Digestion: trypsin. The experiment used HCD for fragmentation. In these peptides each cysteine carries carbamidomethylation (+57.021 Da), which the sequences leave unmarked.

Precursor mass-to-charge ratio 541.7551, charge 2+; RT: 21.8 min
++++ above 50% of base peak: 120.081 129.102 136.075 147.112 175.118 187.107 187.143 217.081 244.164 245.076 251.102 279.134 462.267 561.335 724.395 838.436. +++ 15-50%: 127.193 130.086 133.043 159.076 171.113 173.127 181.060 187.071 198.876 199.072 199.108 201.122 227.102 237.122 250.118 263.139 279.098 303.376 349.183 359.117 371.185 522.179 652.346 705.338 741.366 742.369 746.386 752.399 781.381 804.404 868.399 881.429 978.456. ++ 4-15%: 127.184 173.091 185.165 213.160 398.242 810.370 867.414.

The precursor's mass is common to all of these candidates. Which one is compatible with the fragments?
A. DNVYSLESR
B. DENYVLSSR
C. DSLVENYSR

DENYVLSSR, option B. b and y ions with a match: 1 for A, 9 for B and 1 for C.

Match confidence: fairly confident
Fragment annotation: [(136.075, "imm Y"), (462.267, "y4"), (561.335, "y5"), (245.076, "b2"), (175.118, "y1"), (217.081, "a2"), (838.436, "y7"), (724.395, "y6"), (359.117, "b3"), (349.183, "y3"), (522.179, "b4")]